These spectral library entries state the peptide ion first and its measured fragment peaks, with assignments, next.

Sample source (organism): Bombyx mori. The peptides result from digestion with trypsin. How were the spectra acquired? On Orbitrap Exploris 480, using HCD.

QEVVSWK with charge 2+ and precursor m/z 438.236
101.071 ... 16 <a1>
102.055 ... 11 <imm E>
110.071 ... 55
120.081 ... 23
127.087 ... 39
128.107 ... 75
129.066 ... 10
129.102 ... 77 <y1-H2O>
130.066 ... 12
130.086 ... 58 <y1-NH3>
132.081 ... 10
136.076 ... 79
141.102 ... 11
147.113 ... 100 <y1>
155.081 ... 15
157.134 ... 9
159.092 ... 66 <imm W>
159.113 ... 10
167.119 ... 13
169.097 ... 10
169.134 ... 10
170.060 ... 16
171.149 ... 13
173.128 ... 8
175.119 ... 56
187.087 ... 11
187.109 ... 10
195.078 ... 12
212.103 ... 15
213.087 ... 14
214.118 ... 11
218.151 ... 11
227.176 ... 19
230.111 ... 14 <a2>
240.098 ... 28 <b2-H2O>
241.080 ... 16 <b2-NH3>
246.124 ... 17
272.176 ... 9
274.119 ... 14
275.125 ... 20
294.147 ... 10
312.157 ... 11
314.136 ... 15
315.205 ... 29
322.189 ... 12
332.158 ... 9
333.194 ... 34 <y2>
339.168 ... 19 <b3-H2O>
340.150 ... 11 <b3-NH3>
362.157 ... 11
420.225 ... 77 <y3>
429.231 ... 30 <precursor-H2O^2>
429.739 ... 12
464.247 ... 11
505.237 ... 19
507.255 ... 22
519.294 ... 41 <y4>
525.264 ... 15 <b5-H2O>
576.295 ... 9
618.363 ... 27 <y5>
619.353 ... 10
620.263 ... 43
662.388 ... 9
719.337 ... 13
Reliability: near certain